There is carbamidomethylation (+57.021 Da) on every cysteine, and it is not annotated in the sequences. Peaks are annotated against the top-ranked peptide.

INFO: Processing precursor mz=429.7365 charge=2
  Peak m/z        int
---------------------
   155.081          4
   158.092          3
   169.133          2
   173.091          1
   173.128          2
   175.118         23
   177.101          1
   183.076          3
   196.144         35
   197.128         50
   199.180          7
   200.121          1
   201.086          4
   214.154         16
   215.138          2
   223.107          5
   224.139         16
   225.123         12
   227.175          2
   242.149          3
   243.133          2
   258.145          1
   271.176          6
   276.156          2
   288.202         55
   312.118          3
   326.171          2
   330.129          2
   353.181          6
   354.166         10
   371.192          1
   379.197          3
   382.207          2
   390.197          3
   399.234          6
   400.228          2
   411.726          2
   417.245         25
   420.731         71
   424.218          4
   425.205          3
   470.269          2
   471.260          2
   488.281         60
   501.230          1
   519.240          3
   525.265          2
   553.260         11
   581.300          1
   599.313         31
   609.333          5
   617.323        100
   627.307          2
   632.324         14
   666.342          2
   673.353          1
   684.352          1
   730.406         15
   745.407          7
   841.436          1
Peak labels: 175.12 (y1 +R) | 288.20 (y2 +L) | 417.25 (y3 +E) | 488.28 (y4 +A) | 617.32 (y5 +E) | 730.41 (y6 +L) | 242.15 (b2 +QL) | 371.19 (b3 +E) | 684.35 (b6 +AEL) | 158.09 (y1-NH3) | 271.18 (y2-NH3) | 399.23 (y3-H2O) | 470.27 (y4-H2O) | 599.31 (y5-H2O) | 224.14 (b2-H2O) | 225.12 (b2-NH3) | 353.18 (b3-H2O) | 354.17 (b3-NH3) | 424.22 (b4-H2O) | 425.21 (b4-NH3) | 553.26 (b5-H2O) | 666.34 (b6-H2O) | 214.15 (a2) | 420.73 (precursor-H2O++) | 173.09 (int. EA-CO) | 183.08 (int. EA-H2O) | 201.09 (int. EA) | 215.14 (int. LE-CO) | 243.13 (int. LE) | 312.12 (int. EAE-H2O) | 330.13 (int. EAE)
Rank 1: QLEAELR (99%)
PTMs: none; Theoretical neutral mass: 857.4607 Da; Bond coverage: 6 of 6; From protein: Protein MON2 (MON2, P48563); Species: Saccharomyces cerevisiae; Stretches of unproven order: none

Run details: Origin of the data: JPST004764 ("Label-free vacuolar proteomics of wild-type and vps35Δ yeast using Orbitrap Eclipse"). Sample: Saccharomyces cerevisiae. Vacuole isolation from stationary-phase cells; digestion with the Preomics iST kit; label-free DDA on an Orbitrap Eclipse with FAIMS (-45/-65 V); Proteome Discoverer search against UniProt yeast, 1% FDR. The sample: strain: BY4741; material: isolated vacuoles; genotype: vps35 deletion; time: stationary phase. The digesting enzyme was trypsin. MS2 spectra: HCD, acquired on Orbitrap Eclipse.